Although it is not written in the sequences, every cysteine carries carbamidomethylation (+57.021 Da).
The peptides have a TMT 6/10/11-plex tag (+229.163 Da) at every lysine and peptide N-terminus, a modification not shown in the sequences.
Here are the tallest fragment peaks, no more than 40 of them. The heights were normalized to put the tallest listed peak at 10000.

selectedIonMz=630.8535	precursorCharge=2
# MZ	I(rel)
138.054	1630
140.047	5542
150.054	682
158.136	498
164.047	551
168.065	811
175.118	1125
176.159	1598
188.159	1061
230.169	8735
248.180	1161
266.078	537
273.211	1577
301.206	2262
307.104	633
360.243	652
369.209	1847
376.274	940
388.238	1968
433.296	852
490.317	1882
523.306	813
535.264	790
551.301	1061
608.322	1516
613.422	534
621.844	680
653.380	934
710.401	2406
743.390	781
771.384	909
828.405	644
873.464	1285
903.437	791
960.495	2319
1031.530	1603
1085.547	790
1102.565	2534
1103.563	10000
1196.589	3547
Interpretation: ASYGYGGK, 0.99
Calculated monoisotopic mass: 1259.6916 Da; Mass error: +0.7 ppm; Explained intensity: 46%; Bond coverage: 7 of 7; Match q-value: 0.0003; Precursor neutral mass: 1259.692 Da
Explained peaks: 230.169 -> tag ion, 273.211 -> a1, 301.206 -> b1, 360.243 -> a2, 376.274 -> y1, 388.238 -> b2, 433.296 -> y2, 490.317 -> y3, 523.306 -> a3, 551.301 -> b3, 608.322 -> b4, 621.844 -> prec-18(2+), 653.380 -> y4, 710.401 -> y5, 743.390 -> a5, 771.384 -> b5, 828.405 -> b6, 873.464 -> y6, 960.495 -> y7

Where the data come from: Source species: Nematostella vectensis. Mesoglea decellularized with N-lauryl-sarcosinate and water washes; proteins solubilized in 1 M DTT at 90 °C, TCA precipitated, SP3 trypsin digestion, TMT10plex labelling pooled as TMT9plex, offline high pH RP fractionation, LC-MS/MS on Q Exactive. Sample conditions: material: decellularized mesoglea (extracellular matrix). Protein cleavage by trypsin. These spectra were measured on Q Exactive.